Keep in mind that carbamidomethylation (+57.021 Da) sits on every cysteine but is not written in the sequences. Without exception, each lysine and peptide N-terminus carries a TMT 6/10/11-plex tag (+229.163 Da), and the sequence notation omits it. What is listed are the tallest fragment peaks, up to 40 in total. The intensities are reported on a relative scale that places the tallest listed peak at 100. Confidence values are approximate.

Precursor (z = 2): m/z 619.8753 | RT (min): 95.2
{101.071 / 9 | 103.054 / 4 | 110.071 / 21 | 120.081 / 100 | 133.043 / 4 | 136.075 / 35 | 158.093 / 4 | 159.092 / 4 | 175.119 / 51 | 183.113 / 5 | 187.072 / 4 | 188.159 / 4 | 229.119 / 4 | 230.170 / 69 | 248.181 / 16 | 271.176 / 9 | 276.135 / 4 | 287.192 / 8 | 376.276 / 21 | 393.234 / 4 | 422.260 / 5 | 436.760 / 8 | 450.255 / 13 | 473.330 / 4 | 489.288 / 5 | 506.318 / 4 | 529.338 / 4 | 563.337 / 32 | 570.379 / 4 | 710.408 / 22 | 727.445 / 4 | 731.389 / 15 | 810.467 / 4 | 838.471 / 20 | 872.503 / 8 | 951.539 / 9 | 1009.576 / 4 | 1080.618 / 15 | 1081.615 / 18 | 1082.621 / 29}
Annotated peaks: 101.071 = imm Q; 120.081 = imm F; 136.075 = imm Y; 158.093 = y1-NH3; 175.119 = y1; 230.170 = cleaved tag; 271.176 = y2-NH3; 276.135 = FQ internal; 287.192 = b1; 422.260 = a2; 450.255 = b2; 529.338 = y4; 563.337 = b3; 710.408 = b4; 810.467 = a5; 838.471 = b5; 951.539 = b6
Peptide call: GYLFQLLR
Match probability: 0.99
Modifications: only the fixed ones
Formula: C57[13C]4H96N13[15N]O13
Theoretical neutral mass: 1237.7386 Da
Matched intensity: 66%
Bonds covered: 7 of 7
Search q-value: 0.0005
Source protein: Histidine-rich glycoprotein (HRG, A0ABI7ZG80)
Protein positions: 62-69
Order not fixed by the main ion series: none

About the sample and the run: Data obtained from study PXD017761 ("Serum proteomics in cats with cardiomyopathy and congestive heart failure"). Sample species: Felis catus. Sample details: material: serum. Proteolysis: trypsin. For these measurements the instrument was Q Exactive.